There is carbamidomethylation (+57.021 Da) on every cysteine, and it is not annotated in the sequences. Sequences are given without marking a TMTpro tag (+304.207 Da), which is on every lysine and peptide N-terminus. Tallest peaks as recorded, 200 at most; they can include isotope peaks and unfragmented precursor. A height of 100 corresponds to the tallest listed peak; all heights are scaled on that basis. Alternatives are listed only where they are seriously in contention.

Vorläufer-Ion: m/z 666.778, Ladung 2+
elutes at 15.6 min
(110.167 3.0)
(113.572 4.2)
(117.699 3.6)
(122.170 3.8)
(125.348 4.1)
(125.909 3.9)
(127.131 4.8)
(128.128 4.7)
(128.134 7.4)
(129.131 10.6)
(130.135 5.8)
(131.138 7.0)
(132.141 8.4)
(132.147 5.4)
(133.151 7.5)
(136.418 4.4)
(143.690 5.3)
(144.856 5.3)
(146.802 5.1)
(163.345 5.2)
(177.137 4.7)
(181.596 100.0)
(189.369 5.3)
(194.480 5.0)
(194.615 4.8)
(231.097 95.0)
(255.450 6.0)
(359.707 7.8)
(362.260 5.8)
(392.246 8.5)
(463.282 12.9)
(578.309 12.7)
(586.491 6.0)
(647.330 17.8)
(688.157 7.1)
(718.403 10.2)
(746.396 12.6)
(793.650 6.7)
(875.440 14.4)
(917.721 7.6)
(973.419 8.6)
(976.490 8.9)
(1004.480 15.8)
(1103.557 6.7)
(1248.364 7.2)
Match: SADS[Phospho]VEEPD (firm, 99%)
Mods: phosphorylation on S4 | Calculated monoisotopic mass: 1331.5455 Da | Cleavages seen: 5 of 8 | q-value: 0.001 | Taxon: Mus musculus | Neutral mass: 1331.541 Da | Peptide ends: one end was not made by the enzyme | Order not shown by the fragments: S4-E6, P8-D9
Assignments: 127.131 is reporter | 128.128 is reporter | 128.134 is reporter | 129.131 is reporter | 130.135 is reporter | 131.138 is reporter | 132.141 is reporter | 132.147 is reporter | 133.151 is reporter | 231.097 is y2 | 392.246 is b1 | 463.282 is b2 | 578.309 is b3 | 647.330 is b4-H3PO4 | 746.396 is b5-H3PO4 | 875.440 is b6-H3PO4 | 973.419 is b6 | 1004.480 is b7-H3PO4

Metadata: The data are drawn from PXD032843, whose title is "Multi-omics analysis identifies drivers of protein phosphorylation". Material from Mus musculus was analysed. Experimental condition: strain: Collaborative Cross strains (mixed in multiplex); material: heart; treatment: fasted 6 hours; extract: Fe-NTA phosphopeptide enrichment; multiplexed samples: male and female mice of 58 Collaborative Cross strains plus pooled reference. Protein digestion was performed with trypsin. The experiment used HCD for fragmentation.